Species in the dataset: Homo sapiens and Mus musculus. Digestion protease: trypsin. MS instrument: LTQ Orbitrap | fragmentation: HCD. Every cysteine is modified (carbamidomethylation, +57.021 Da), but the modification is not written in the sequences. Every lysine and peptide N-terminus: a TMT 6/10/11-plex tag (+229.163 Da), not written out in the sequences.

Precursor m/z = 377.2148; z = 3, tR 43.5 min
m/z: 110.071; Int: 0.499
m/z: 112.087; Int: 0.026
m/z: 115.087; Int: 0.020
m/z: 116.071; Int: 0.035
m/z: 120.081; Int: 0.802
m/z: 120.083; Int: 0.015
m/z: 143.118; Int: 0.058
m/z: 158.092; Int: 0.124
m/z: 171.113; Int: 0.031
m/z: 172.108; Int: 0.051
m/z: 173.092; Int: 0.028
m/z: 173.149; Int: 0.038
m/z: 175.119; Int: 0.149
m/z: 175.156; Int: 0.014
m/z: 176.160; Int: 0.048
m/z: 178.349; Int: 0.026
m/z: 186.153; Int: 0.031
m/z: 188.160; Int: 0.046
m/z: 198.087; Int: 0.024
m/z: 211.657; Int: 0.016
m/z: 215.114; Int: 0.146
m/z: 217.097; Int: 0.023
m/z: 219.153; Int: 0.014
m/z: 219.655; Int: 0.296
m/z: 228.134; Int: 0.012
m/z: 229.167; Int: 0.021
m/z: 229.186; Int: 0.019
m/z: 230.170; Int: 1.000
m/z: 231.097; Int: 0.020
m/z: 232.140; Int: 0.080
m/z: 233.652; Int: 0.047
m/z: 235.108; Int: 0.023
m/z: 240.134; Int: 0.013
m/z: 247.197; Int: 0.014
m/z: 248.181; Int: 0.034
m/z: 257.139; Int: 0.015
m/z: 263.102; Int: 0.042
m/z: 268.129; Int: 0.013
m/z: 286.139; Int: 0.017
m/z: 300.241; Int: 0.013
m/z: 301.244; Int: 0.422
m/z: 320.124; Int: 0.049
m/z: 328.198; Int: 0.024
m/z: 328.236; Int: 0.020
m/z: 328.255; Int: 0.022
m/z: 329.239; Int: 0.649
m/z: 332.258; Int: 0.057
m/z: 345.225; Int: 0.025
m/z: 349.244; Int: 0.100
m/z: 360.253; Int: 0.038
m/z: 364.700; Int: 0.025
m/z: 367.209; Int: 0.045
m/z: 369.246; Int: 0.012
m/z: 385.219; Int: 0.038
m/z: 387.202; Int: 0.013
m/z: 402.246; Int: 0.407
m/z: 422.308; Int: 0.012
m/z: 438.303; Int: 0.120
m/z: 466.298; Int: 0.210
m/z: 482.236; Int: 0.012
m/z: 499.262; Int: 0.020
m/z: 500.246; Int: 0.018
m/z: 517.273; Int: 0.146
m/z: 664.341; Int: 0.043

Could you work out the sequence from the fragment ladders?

Precursor m/z 377.2148 at 3+ works out to 1128.623 Da neutral mass.

Series: y; read from: C-terminus; start: water plus a proton (19.018):
y1 175.119: +156.101 = R
y2 232.140: +57.021 = G
y3 345.225: +113.085 = L/I
y4 402.246: +57.021 = G
y5 517.273: +115.027 = D
y6 664.341: +147.068 = F
Gap between the last y ion and the whole peptide (MH+): 465.29 = a gap that could be H + V, after taking off the terminal +229.16

The b ladder begins at 1.007 (a proton) and is read from the N-terminus:
b1 329.239: +328.232 = V with the terminal +229.16
b2 466.298: +137.059 = H

The peptide that matches is VHFDGLGR, with a calculated mass of 1128.624 Da. The masses do not tell L from I, so that choice is not read from the ladders.

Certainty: confident, 99%
What each peak is: 110.071 = immonium H, 112.087 = immonium R-NH3, 120.081 = immonium F, 143.118 = internal GL-CO, 158.092 = y1-NH3, 171.113 = internal GL, 175.119 = y1, 215.114 = y2-NH3, 228.134 = internal GLG, 230.170 = tag ion, 232.140 = y2, 233.652 = b2(2+), 235.108 = internal FD-CO, 263.102 = internal FD, 286.139 = internal DGL, 301.244 = a1, 320.124 = internal FDG, 328.198 = y3-NH3, 329.239 = b1, 345.225 = y3, 364.700 = b4(2+), 385.219 = y4-NH3, 402.246 = y4, 438.303 = a2, 466.298 = b2, 499.262 = y5-H2O, 500.246 = y5-NH3, 517.273 = y5, 664.341 = y6